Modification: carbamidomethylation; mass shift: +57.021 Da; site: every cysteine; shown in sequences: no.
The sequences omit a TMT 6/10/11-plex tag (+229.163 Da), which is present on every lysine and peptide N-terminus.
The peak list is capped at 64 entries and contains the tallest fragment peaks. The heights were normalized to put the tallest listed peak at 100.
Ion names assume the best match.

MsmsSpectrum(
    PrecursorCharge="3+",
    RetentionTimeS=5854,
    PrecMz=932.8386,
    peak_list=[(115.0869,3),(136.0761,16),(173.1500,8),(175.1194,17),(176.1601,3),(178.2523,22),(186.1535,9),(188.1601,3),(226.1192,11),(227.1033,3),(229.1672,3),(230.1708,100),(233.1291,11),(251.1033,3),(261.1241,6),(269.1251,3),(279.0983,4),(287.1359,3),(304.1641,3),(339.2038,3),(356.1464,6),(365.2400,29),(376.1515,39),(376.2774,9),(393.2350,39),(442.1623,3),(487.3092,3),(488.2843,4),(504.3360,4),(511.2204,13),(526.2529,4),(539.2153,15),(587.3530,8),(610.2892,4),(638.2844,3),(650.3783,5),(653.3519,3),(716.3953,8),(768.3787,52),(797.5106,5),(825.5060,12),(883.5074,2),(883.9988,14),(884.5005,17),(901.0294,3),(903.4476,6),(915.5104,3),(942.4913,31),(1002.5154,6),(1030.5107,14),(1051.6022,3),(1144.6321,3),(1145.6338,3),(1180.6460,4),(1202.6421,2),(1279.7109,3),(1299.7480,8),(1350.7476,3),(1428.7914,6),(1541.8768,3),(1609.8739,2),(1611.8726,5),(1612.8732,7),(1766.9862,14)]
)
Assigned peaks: 175.1194: y_1 +R, 304.1641: y_2 +E, 488.2843: y_4 +AI, 587.3530: y_5 +V, 716.3953: y_6 +E, 942.4913: y_8 +PE, 1299.7480: y_9 +K, 650.3783: y_9 2+, 1428.7914: y_10 +E, 1541.8768: y_11 +L, 1766.9862: y_13 +PQ, 883.9988: y_13 2+, 1202.6421: y_18 2+, 393.2350: b_1 +Y, 653.3519: b_3 +PY, 768.3787: b_4 +D, 1030.5107: b_6 +YV, 287.1359: y_2-NH3, 365.2400: a_1, 1002.5154: a_6, 226.1192: internal PQ, 227.1033: internal PE, 233.1291: internal PY-CO, 251.1033: internal YD-CO, 261.1241: internal PY, 279.0983: internal YD, 339.2038: internal PQL, 356.1464: internal PEE, 376.1515: internal PYD, 442.1623: internal YDY, 487.3092: internal EK, 526.2529: internal PEEVA, 539.2153: internal PYDY, 638.2844: internal PYDYV, 825.5060: internal PQLEK, 136.0761: Imm-Y, 230.1708: intact tag, 884.5005: y_13 2+ iso1
Possible sequences:
  YPYDYVPQLEKPEEVAIER - 99%
PTMs: only the fixed ones
Elemental formula: C124[13C]8H200N26[15N]2O38
Monoisotopic mass: 2795.4787 Da
Mass error: +5.4 ppm
Bond coverage: 13 of 18
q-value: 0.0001
Source protein: Thioredoxin (Dhaf_0807, B8FWY4)
Location: 415-433
Species: Desulfitobacterium hafniense
Measured neutral mass: 2795.494 Da
Stretches of unproven order: P2-Y3, Y5-V6, P7-Q8, P12-E13, A16-I17

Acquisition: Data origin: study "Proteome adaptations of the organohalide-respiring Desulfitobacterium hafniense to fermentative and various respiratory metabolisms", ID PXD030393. The sample originates from Desulfitobacterium hafniense DCB-2. Sample conditions: strain: DCB-2; material: cells; extract: OFF-Gel peptide fraction; fraction: 01. Enzyme used for proteolysis: trypsin. Spectra were recorded on Orbitrap Fusion Lumos using HCD fragmentation.